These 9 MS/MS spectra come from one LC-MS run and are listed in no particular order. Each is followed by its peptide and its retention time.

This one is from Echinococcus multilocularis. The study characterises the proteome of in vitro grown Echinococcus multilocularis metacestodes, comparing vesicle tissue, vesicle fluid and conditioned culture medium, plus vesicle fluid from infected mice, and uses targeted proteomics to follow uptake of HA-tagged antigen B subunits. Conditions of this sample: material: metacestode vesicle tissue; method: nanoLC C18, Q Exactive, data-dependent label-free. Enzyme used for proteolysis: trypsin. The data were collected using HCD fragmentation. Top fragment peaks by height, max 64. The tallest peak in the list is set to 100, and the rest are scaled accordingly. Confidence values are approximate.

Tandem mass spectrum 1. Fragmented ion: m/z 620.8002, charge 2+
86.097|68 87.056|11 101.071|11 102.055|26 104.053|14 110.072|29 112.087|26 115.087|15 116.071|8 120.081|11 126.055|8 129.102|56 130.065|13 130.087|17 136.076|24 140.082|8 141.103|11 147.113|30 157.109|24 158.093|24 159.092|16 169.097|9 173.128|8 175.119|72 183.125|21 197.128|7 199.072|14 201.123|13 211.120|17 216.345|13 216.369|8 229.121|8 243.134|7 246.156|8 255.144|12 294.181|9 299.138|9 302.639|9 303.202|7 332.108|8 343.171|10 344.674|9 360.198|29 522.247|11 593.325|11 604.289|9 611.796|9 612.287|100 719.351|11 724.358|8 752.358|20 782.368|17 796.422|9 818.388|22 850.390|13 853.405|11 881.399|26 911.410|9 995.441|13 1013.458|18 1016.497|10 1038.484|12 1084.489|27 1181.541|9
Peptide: RAYMVMENAR
Estimated confidence: very strong
Fragment assignments:
86.097|68 [none] 87.056|11 [Imm-N] 101.071|11 [none] 102.055|26 [Imm-E] 104.053|14 [Imm-M] 110.072|29 [none] 112.087|26 [Imm-R-NH3] 115.087|15 [none] 116.071|8 [none] 120.081|11 [none] 126.055|8 [none] 129.102|56 [none] 130.065|13 [none] 130.087|17 [none] 136.076|24 [Imm-Y] 140.082|8 [none] 141.103|11 [none] 147.113|30 [none] 157.109|24 [y1-H2O] 158.093|24 [y1-NH3] 159.092|16 [none] 169.097|9 [none] 173.128|8 [none] 175.119|72 [y1] 183.125|21 [none] 197.128|7 [none] 199.072|14 [none] 201.123|13 [none] 211.120|17 [b2-NH3] 216.345|13 [none] 216.369|8 [none] 229.121|8 [none] 243.134|7 [none] 246.156|8 [y2] 255.144|12 [none] 294.181|9 [none] 299.138|9 [none] 302.639|9 [none] 303.202|7 [none] 332.108|8 [none] 343.171|10 [y3-NH3] 344.674|9 [none] 360.198|29 [y3] 522.247|11 [b4] 593.325|11 [none] 604.289|9 [b5-NH3] 611.796|9 [p-H2O²⁺] 612.287|100 [p-NH3²⁺] 719.351|11 [y6] 724.358|8 [a6] 752.358|20 [b6] 782.368|17 [none] 796.422|9 [none] 818.388|22 [none] 850.390|13 [y7] 853.405|11 [a7] 881.399|26 [b7] 911.410|9 [none] 995.441|13 [b8] 1013.458|18 [y8] 1016.497|10 [none] 1038.484|12 [none] 1084.489|27 [y9] 1181.541|9 [none]
Elution time: 19.5 minutes

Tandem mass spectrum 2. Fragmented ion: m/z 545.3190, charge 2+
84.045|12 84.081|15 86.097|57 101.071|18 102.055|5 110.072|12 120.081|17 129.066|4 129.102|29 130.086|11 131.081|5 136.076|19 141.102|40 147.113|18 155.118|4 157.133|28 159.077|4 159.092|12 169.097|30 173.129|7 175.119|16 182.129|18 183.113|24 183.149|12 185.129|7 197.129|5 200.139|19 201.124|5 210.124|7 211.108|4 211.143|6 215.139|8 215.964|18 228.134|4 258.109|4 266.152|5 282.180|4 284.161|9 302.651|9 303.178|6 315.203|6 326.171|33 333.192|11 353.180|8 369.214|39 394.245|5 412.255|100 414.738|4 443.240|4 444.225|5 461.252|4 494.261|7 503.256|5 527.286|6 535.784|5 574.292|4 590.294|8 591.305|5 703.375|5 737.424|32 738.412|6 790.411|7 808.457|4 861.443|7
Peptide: ALPAPIDPPAK
Estimated confidence: very strong
Fragment assignments:
84.045|12 [none] 84.081|15 [Imm-K-NH3] 86.097|57 [Imm-L/I] 101.071|18 [none] 102.055|5 [none] 110.072|12 [none] 120.081|17 [none] 129.066|4 [none] 129.102|29 [y1-H2O] 130.086|11 [y1-NH3] 131.081|5 [none] 136.076|19 [none] 141.102|40 [none] 147.113|18 [y1] 155.118|4 [none] 157.133|28 [a2] 159.077|4 [none] 159.092|12 [none] 169.097|30 [none] 173.129|7 [none] 175.119|16 [none] 182.129|18 [none] 183.113|24 [none] 183.149|12 [none] 185.129|7 [b2] 197.129|5 [none] 200.139|19 [y2-H2O] 201.124|5 [y2-NH3] 210.124|7 [none] 211.108|4 [none] 211.143|6 [none] 215.139|8 [none] 215.964|18 [none] 228.134|4 [none] 258.109|4 [none] 266.152|5 [PAP internal] 282.180|4 [b3] 284.161|9 [none] 302.651|9 [none] 303.178|6 [none] 315.203|6 [y3] 326.171|33 [PID internal] 333.192|11 [none] 353.180|8 [none] 369.214|39 [y7²⁺] 394.245|5 [y4-H2O] 412.255|100 [y4] 414.738|4 [none] 443.240|4 [none] 444.225|5 [none] 461.252|4 [none] 494.261|7 [PAPID internal] 503.256|5 [none] 527.286|6 [y5] 535.784|5 [none] 574.292|4 [none] 590.294|8 [none] 591.305|5 [none] 703.375|5 [none] 737.424|32 [y7] 738.412|6 [none] 790.411|7 [none] 808.457|4 [y8] 861.443|7 [none]
Likely also present: QVASLEQWK/2 at m/z 544.79, with 228.134: b2, 333.192: y2, 461.252: y3, 590.294: y4, 703.375: y5, 790.411: y6, 861.443: y7
Elution time: 26.1 minutes

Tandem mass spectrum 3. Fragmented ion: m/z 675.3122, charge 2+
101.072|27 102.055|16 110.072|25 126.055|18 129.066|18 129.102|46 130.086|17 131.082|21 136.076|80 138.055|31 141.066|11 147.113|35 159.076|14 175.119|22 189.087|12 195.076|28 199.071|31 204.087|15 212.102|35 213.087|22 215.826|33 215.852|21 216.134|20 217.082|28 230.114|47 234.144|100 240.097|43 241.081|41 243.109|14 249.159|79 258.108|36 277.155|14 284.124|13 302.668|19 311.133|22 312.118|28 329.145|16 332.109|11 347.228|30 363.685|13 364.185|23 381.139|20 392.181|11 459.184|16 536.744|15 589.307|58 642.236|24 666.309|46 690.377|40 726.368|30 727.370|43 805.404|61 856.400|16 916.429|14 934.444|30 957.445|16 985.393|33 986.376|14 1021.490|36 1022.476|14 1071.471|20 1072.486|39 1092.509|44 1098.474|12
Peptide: QEASEDTNQISK
Estimated confidence: very strong
Fragment assignments:
101.072|27 [a1] 102.055|16 [Imm-E] 110.072|25 [none] 126.055|18 [none] 129.066|18 [none] 129.102|46 [y1-H2O] 130.086|17 [y1-NH3] 131.082|21 [AS-CO internal] 136.076|80 [none] 138.055|31 [none] 141.066|11 [AS-H2O internal] 147.113|35 [y1] 159.076|14 [AS internal] 175.119|22 [none] 189.087|12 [SE-CO internal] 195.076|28 [none] 199.071|31 [SE-H2O internal] 204.087|15 [none] 212.102|35 [none] 213.087|22 [none] 215.826|33 [none] 215.852|21 [none] 216.134|20 [y2-H2O] 217.082|28 [SE internal] 230.114|47 [a2] 234.144|100 [y2] 240.097|43 [b2-H2O] 241.081|41 [b2-NH3] 243.109|14 [NQ internal] 249.159|79 [none] 258.108|36 [b2] 277.155|14 [none] 284.124|13 [none] 302.668|19 [none] 311.133|22 [b3-H2O] 312.118|28 [b3-NH3] 329.145|16 [b3] 332.109|11 [SED internal] 347.228|30 [y3] 363.685|13 [none] 364.185|23 [none] 381.139|20 [none] 392.181|11 [none] 459.184|16 [DTNQ internal] 536.744|15 [none] 589.307|58 [none] 642.236|24 [b6-H2O] 666.309|46 [p-H2O²⁺] 690.377|40 [y6] 726.368|30 [none] 727.370|43 [none] 805.404|61 [y7] 856.400|16 [none] 916.429|14 [y8-H2O] 934.444|30 [y8] 957.445|16 [none] 985.393|33 [b9-H2O] 986.376|14 [b9-NH3] 1021.490|36 [none] 1022.476|14 [none] 1071.471|20 [none] 1072.486|39 [none] 1092.509|44 [y10] 1098.474|12 [b10-H2O]
Elution time: 14.5 minutes

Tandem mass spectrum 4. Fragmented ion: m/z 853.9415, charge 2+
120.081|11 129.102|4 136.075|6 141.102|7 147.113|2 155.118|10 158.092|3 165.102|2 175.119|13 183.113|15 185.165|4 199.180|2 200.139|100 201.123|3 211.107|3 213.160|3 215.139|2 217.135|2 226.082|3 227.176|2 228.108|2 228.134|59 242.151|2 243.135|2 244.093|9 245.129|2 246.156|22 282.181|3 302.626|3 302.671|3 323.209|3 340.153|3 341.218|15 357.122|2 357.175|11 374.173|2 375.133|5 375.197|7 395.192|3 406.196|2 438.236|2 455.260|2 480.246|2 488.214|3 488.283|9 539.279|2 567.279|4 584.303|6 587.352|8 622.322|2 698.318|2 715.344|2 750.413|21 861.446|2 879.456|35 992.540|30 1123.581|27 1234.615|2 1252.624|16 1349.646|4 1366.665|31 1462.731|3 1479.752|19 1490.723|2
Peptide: NILNEMIEYVLEAR
Estimated confidence: very strong
Fragment assignments:
120.081|11 [none] 129.102|4 [none] 136.075|6 [Imm-Y] 141.102|7 [none] 147.113|2 [none] 155.118|10 [none] 158.092|3 [y1-NH3] 165.102|2 [none] 175.119|13 [y1] 183.113|15 [none] 185.165|4 [VL-CO internal] 199.180|2 [IL-CO internal] 200.139|100 [a2] 201.123|3 [none] 211.107|3 [b2-NH3] 213.160|3 [VL internal] 215.139|2 [IE-CO internal] 217.135|2 [none] 226.082|3 [NE-H2O internal] 227.176|2 [IL internal] 228.108|2 [none] 228.134|59 [b2] 242.151|2 [none] 243.135|2 [IE internal] 244.093|9 [NE internal] 245.129|2 [none] 246.156|22 [y2] 282.181|3 [none] 302.626|3 [none] 302.671|3 [none] 323.209|3 [b3-H2O] 340.153|3 [none] 341.218|15 [b3] 357.122|2 [NEM-H2O internal] 357.175|11 [LNE internal] 374.173|2 [EMI internal] 375.133|5 [NEM internal] 375.197|7 [y3] 395.192|3 [none] 406.196|2 [IEY internal] 438.236|2 [b4-NH3] 455.260|2 [b4] 480.246|2 [none] 488.214|3 [LNEM internal] 488.283|9 [y4] 539.279|2 [none] 567.279|4 [b5-NH3] 584.303|6 [b5] 587.352|8 [y5] 622.322|2 [none] 698.318|2 [b6-NH3] 715.344|2 [b6] 750.413|21 [y6] 861.446|2 [y7-H2O] 879.456|35 [y7] 992.540|30 [y8] 1123.581|27 [y9] 1234.615|2 [y10-H2O] 1252.624|16 [y10] 1349.646|4 [y11-NH3] 1366.665|31 [y11] 1462.731|3 [y12-NH3] 1479.752|19 [y12] 1490.723|2 [none]
Elution time: 52.3 minutes

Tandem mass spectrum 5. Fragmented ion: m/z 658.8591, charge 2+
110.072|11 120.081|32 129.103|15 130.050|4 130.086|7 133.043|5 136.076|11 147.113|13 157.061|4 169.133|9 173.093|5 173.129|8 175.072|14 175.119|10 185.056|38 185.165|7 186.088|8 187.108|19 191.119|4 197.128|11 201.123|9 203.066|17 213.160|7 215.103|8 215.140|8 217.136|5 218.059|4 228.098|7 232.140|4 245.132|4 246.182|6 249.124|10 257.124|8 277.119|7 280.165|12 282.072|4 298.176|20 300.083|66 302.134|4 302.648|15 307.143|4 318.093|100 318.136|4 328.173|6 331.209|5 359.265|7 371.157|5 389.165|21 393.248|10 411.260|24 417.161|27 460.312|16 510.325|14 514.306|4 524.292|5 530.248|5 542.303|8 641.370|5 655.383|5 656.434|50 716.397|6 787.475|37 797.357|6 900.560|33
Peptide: DSDVIMPVTLVK
Estimated confidence: very strong
Fragment assignments:
110.072|11 [none] 120.081|32 [none] 129.103|15 [y1-H2O] 130.050|4 [none] 130.086|7 [y1-NH3] 133.043|5 [none] 136.076|11 [none] 147.113|13 [y1] 157.061|4 [none] 169.133|9 [PV-CO internal] 173.093|5 [none] 173.129|8 [VT-CO internal] 175.072|14 [a2] 175.119|10 [none] 185.056|38 [b2-H2O] 185.165|7 [VI-CO internal] 186.088|8 [none] 187.108|19 [DV-CO internal] 191.119|4 [none] 197.128|11 [PV internal] 201.123|9 [VT internal] 203.066|17 [b2] 213.160|7 [VI internal] 215.103|8 [DV internal] 215.140|8 [TL internal] 217.136|5 [IM-CO internal] 218.059|4 [none] 228.098|7 [none] 232.140|4 [none] 245.132|4 [IM internal] 246.182|6 [y2] 249.124|10 [none] 257.124|8 [none] 277.119|7 [none] 280.165|12 [PVT-H2O internal] 282.072|4 [none] 298.176|20 [PVT internal] 300.083|66 [b3-H2O] 302.134|4 [SDV internal] 302.648|15 [none] 307.143|4 [none] 318.093|100 [b3] 318.136|4 [none] 328.173|6 [none] 331.209|5 [none] 359.265|7 [y3] 371.157|5 [none] 389.165|21 [a4] 393.248|10 [none] 411.260|24 [PVTL internal] 417.161|27 [b4] 460.312|16 [y4] 510.325|14 [PVTLV internal] 514.306|4 [none] 524.292|5 [none] 530.248|5 [b5] 542.303|8 [none] 641.370|5 [none] 655.383|5 [none] 656.434|50 [y6] 716.397|6 [none] 787.475|37 [y7] 797.357|6 [none] 900.560|33 [y8]
Elution time: 37.2 minutes

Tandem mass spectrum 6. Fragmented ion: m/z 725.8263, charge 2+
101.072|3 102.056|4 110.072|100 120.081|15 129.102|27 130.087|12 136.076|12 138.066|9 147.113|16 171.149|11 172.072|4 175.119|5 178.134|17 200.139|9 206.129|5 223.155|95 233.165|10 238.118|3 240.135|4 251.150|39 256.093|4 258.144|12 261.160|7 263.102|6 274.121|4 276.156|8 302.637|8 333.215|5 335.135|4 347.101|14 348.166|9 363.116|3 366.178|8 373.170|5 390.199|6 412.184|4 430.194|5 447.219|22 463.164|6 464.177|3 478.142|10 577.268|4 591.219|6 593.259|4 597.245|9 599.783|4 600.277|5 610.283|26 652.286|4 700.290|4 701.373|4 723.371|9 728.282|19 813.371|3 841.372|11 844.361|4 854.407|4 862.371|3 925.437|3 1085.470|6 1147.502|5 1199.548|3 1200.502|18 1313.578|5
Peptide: HIDC[Carbamidomethyl]AMIYGNEK
Estimated confidence: very strong
Fragment assignments:
101.072|3 [none] 102.056|4 [Imm-E] 110.072|100 [Imm-H] 120.081|15 [none] 129.102|27 [y1-H2O] 130.087|12 [y1-NH3] 136.076|12 [Imm-Y] 138.066|9 [none] 147.113|16 [y1] 171.149|11 [none] 172.072|4 [GN internal] 175.119|5 [none] 178.134|17 [none] 200.139|9 [none] 206.129|5 [none] 223.155|95 [a2] 233.165|10 [none] 238.118|3 [none] 240.135|4 [none] 251.150|39 [b2] 256.093|4 [none] 258.144|12 [y2-H2O] 261.160|7 [none] 263.102|6 [none] 274.121|4 [none] 276.156|8 [y2] 302.637|8 [none] 333.215|5 [none] 335.135|4 [YGN internal] 347.101|14 [DC[Carbamidomethyl]A internal] 348.166|9 [b3-H2O] 363.116|3 [C[Carbamidomethyl]AM internal] 366.178|8 [b3] 373.170|5 [y3-NH3] 390.199|6 [y3] 412.184|4 [b7-H2O²⁺] 430.194|5 [y4-NH3] 447.219|22 [y4] 463.164|6 [none] 464.177|3 [YGNE internal] 478.142|10 [DC[Carbamidomethyl]AM internal] 577.268|4 [none] 591.219|6 [none] 593.259|4 [y5-NH3] 597.245|9 [b5] 599.783|4 [none] 600.277|5 [none] 610.283|26 [y5] 652.286|4 [none] 700.290|4 [a6] 701.373|4 [none] 723.371|9 [y6] 728.282|19 [b6] 813.371|3 [a7] 841.372|11 [b7] 844.361|4 [none] 854.407|4 [y7] 862.371|3 [none] 925.437|3 [y8] 1085.470|6 [y9] 1147.502|5 [none] 1199.548|3 [none] 1200.502|18 [y10] 1313.578|5 [y11]
Elution time: 22.8 minutes

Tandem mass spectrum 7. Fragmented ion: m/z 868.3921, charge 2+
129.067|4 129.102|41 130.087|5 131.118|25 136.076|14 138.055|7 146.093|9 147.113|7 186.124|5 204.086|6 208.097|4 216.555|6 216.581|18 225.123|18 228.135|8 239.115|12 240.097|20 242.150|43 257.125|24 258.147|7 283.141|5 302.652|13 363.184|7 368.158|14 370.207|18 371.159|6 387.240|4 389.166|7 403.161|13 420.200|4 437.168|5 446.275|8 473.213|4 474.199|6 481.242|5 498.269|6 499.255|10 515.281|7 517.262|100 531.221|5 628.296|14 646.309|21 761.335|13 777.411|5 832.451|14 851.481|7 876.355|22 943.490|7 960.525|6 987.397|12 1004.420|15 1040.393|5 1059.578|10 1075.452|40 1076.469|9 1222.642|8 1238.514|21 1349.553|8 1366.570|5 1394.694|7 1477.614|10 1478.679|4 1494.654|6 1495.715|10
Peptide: LQQQYAQDDEPGSEK
Estimated confidence: very strong
Fragment assignments:
129.067|4 [none] 129.102|41 [y1-H2O] 130.087|5 [y1-NH3] 131.118|25 [none] 136.076|14 [Imm-Y] 138.055|7 [none] 146.093|9 [none] 147.113|7 [y1] 186.124|5 [none] 204.086|6 [none] 208.097|4 [none] 216.555|6 [none] 216.581|18 [none] 225.123|18 [b2-NH3] 228.135|8 [none] 239.115|12 [none] 240.097|20 [none] 242.150|43 [b2] 257.125|24 [QQ internal] 258.147|7 [y2-H2O] 283.141|5 [none] 302.652|13 [none] 363.184|7 [y3] 368.158|14 [none] 370.207|18 [b3] 371.159|6 [none] 387.240|4 [none] 389.166|7 [none] 403.161|13 [none] 420.200|4 [none] 437.168|5 [none] 446.275|8 [none] 473.213|4 [none] 474.199|6 [none] 481.242|5 [b4-NH3] 498.269|6 [b4] 499.255|10 [y5-H2O] 515.281|7 [none] 517.262|100 [y5] 531.221|5 [none] 628.296|14 [y6-H2O] 646.309|21 [y6] 761.335|13 [y7] 777.411|5 [none] 832.451|14 [none] 851.481|7 [none] 876.355|22 [y8] 943.490|7 [none] 960.525|6 [none] 987.397|12 [y9-NH3] 1004.420|15 [y9] 1040.393|5 [none] 1059.578|10 [none] 1075.452|40 [y10] 1076.469|9 [none] 1222.642|8 [none] 1238.514|21 [y11] 1349.553|8 [y12-NH3] 1366.570|5 [y12] 1394.694|7 [none] 1477.614|10 [y13-NH3] 1478.679|4 [none] 1494.654|6 [y13] 1495.715|10 [none]
Elution time: 17.6 minutes

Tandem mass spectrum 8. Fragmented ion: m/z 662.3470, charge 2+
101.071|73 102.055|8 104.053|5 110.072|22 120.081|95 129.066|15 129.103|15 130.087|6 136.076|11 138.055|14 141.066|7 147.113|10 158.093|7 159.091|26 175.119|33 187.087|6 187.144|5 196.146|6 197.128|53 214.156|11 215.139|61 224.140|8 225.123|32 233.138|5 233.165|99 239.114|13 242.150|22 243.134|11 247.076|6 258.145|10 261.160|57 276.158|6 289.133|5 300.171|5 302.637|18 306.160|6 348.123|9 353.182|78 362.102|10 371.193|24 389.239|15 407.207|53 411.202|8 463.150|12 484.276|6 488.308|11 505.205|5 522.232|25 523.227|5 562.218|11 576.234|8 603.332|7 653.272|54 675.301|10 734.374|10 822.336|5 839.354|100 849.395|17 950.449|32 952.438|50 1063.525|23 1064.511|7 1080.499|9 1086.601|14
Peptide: LFITDMDVIEK
Estimated confidence: very strong
Fragment assignments:
101.071|73 [none] 102.055|8 [Imm-E] 104.053|5 [Imm-M] 110.072|22 [none] 120.081|95 [Imm-F] 129.066|15 [none] 129.103|15 [y1-H2O] 130.087|6 [y1-NH3] 136.076|11 [none] 138.055|14 [none] 141.066|7 [none] 147.113|10 [y1] 158.093|7 [none] 159.091|26 [none] 175.119|33 [none] 187.087|6 [none] 187.144|5 [none] 196.146|6 [none] 197.128|53 [none] 214.156|11 [none] 215.139|61 [none] 224.140|8 [none] 225.123|32 [none] 233.138|5 [none] 233.165|99 [a2] 239.114|13 [none] 242.150|22 [none] 243.134|11 [none] 247.076|6 [none] 258.145|10 [y2-H2O] 261.160|57 [b2] 276.158|6 [y2] 289.133|5 [none] 300.171|5 [none] 302.637|18 [none] 306.160|6 [none] 348.123|9 [TDM internal] 353.182|78 [none] 362.102|10 [DMD internal] 371.193|24 [none] 389.239|15 [y3] 407.207|53 [none] 411.202|8 [none] 463.150|12 [TDMD internal] 484.276|6 [none] 488.308|11 [y4] 505.205|5 [none] 522.232|25 [none] 523.227|5 [none] 562.218|11 [none] 576.234|8 [none] 603.332|7 [y5] 653.272|54 [none] 675.301|10 [none] 734.374|10 [y6] 822.336|5 [none] 839.354|100 [none] 849.395|17 [y7] 950.449|32 [y8] 952.438|50 [none] 1063.525|23 [y9] 1064.511|7 [none] 1080.499|9 [none] 1086.601|14 [none]
Likely also present: ELQLWMDTMR/2 at m/z 661.82, with 175.119: y1, 243.134: b2, 306.160: y2, 371.193: b3, 407.207: y3, 484.276: b4, 522.232: y4, 653.272: y5, 839.354: y6, 952.438: y7, 1080.499: y8
Elution time: 38.3 minutes

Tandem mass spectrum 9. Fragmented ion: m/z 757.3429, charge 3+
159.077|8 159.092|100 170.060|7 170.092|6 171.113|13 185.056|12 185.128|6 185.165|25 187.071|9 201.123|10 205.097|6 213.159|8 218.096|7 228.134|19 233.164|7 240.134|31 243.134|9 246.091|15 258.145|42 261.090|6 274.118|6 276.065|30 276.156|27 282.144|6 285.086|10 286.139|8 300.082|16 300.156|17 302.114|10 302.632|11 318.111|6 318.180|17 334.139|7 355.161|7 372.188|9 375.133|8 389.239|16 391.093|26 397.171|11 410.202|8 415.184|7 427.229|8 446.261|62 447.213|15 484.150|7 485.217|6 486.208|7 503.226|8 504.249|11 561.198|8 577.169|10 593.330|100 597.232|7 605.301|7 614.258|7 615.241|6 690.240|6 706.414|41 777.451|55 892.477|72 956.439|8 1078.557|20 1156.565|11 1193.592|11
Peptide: GSINMEGLDC[Carbamidomethyl]DWDAIFGLEK
Estimated confidence: very strong
Fragment assignments:
159.077|8 [EG-CO internal] 159.092|100 [Imm-W] 170.060|7 [none] 170.092|6 [none] 171.113|13 [GL internal] 185.056|12 [none] 185.128|6 [AI internal] 185.165|25 [none] 187.071|9 [EG internal] 201.123|10 [SI internal] 205.097|6 [FG internal] 213.159|8 [none] 218.096|7 [NM-CO internal] 228.134|19 [IN internal] 233.164|7 [none] 240.134|31 [b3-H2O] 243.134|9 [LE internal] 246.091|15 [NM internal] 258.145|42 [b3] 261.090|6 [ME internal] 274.118|6 [DW-CO internal] 276.065|30 [DC[Carbamidomethyl] internal] 276.156|27 [y2] 282.144|6 [EGL-H2O internal] 285.086|10 [none] 286.139|8 [GLD internal] 300.082|16 [none] 300.156|17 [EGL internal] 302.114|10 [DW internal] 302.632|11 [none] 318.111|6 [MEG internal] 318.180|17 [IFG internal] 334.139|7 [none] 355.161|7 [b4-NH3] 372.188|9 [b4] 375.133|8 [NME internal] 389.239|16 [y3] 391.093|26 [DC[Carbamidomethyl]D internal] 397.171|11 [none] 410.202|8 [none] 415.184|7 [EGLD internal] 427.229|8 [none] 446.261|62 [y4] 447.213|15 [none] 484.150|7 [none] 485.217|6 [b5-H2O] 486.208|7 [none] 503.226|8 [b5] 504.249|11 [none] 561.198|8 [none] 577.169|10 [DC[Carbamidomethyl]DW internal] 593.330|100 [y5] 597.232|7 [none] 605.301|7 [none] 614.258|7 [b6-H2O] 615.241|6 [b6-NH3] 690.240|6 [none] 706.414|41 [y6] 777.451|55 [y7] 892.477|72 [y8] 956.439|8 [none] 1078.557|20 [y9] 1156.565|11 [none] 1193.592|11 [y10]
Elution time: 48.9 minutes